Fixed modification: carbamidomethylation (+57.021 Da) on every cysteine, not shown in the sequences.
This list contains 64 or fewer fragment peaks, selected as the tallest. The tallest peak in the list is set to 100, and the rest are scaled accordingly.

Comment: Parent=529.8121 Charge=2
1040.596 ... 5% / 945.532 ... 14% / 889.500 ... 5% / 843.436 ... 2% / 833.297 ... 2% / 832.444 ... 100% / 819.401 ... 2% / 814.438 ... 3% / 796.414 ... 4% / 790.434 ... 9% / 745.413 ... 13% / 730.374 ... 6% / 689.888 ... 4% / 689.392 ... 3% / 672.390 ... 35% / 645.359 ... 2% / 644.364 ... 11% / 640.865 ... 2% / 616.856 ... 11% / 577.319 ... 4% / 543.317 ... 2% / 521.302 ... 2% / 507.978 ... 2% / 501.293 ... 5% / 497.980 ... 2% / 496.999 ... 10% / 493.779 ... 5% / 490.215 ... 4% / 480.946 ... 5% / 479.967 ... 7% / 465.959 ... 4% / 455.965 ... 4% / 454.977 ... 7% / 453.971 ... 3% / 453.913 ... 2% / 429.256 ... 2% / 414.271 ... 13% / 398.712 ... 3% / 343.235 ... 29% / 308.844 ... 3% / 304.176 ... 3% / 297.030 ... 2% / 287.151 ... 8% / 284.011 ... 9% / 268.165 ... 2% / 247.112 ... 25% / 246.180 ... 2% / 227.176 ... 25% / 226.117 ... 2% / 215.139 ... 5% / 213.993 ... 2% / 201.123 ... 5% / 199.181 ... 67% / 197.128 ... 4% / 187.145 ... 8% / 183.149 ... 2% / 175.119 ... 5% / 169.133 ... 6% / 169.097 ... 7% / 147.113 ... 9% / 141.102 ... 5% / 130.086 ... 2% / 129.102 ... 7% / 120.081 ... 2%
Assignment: ILSTTEAPVK (very strong, 99%)
PTMs: none | Monoisotopic mass: 1057.6019 Da | Mass error: +7.3 ppm | Share of listed intensity explained: 58% | Source protein: RNA-binding protein FXR2 (FXR2, P51116) | Organism: Homo sapiens | Neutral mass: 1057.610 Da | Stretches of unproven order: none
Fragment assignments: y1 at 147.113; y2 at 246.180; y3 at 343.235; y4 at 414.271; y5 at 543.317; y6 at 644.364; y7 at 745.413; y8 at 832.444; y9 at 945.532; b2 at 227.176; y1-H2O at 129.102; y1-NH3 at 130.086; y8-H2O at 814.438; a2 at 199.181; prec-NH3^2 at 521.302; internal-AP-CO at 141.102; internal-AP at 169.097; internal-PV-CO at 169.133; internal-PV at 197.128; internal-LS at 201.123; internal-APV at 268.165

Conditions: Derived from Homo sapiens. The technique used to fragment the peptides was HCD.